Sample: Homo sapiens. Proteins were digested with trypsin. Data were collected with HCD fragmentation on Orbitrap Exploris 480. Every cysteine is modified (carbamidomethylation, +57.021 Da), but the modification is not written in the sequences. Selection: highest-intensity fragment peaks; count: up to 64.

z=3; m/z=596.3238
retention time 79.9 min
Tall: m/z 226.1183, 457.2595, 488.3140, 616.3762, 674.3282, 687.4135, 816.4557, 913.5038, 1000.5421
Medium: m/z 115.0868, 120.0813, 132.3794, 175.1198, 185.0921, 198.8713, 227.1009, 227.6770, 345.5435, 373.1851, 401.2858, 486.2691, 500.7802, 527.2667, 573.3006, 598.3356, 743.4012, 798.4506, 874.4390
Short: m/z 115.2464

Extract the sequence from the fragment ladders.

Precursor: m/z 596.3238; charge: 3+; neutral mass: 1785.950 Da.

Reading the y ions from the C-terminus, with water plus a proton (19.018) as the start:
y1 175.1198: +156.1020 = R
y3 401.2858: +226.1660 = a mass that would fit L/I + L/I
y4 488.3140: +87.0282 = S
y5 616.3762: +128.0622 = Q
y6 687.4135: +71.0373 = A
y7 816.4557: +129.0422 = E
y8 913.5038: +97.0481 = P
y9 1000.5421: +87.0383 = S
The gap from the last y ion to the whole peptide (MH+) is 786.41, which corresponds to residues not identified by this step

Reading the b ions from the N-terminus, with a proton (1.007) as the start:
b 527.2667: +526.2594 = residues not identified by this step
b 674.3282: +147.0615 = F
b 874.4390: +200.1108 = maybe L/I + S, or T + V; order not shown

Joining the ladders at b 674.3282 and y 1000.5421: 113.09 = L/I

Result: <gap 526.2594>FLSPEAQS<gap 226.1660>R, incomplete where a mass is shown. Read L as L or I.

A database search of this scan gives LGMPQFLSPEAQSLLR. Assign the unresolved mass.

LGMPQ accounts for the 526.2594 gap (calc. 526.257).
LL accounts for the 226.1660 gap (calc. 226.168).
The whole peptide comes to 1785.945 Da, against 1785.950 measured.

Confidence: 0.99
Peak identities:
y(1) 175.1198
y(3) 401.2858
y(4) 488.3140
y(5) 616.3762
y(6) 687.4135
y(7) 816.4557
y(8) 913.5038
y(8)^2 457.2595
y(9) 1000.5421
y(9)^2 500.7802
y(13)^2 743.4012
b(5) 527.2667
b(6) 674.3282
b(8) 874.4390
y(7)-H2O 798.4506
internal SP 185.0921
internal PQ 226.1183
internal PE 227.1009
internal PQF 373.1851
internal PQFL 486.2691
internal PQFLS 573.3006
immonium F 120.0813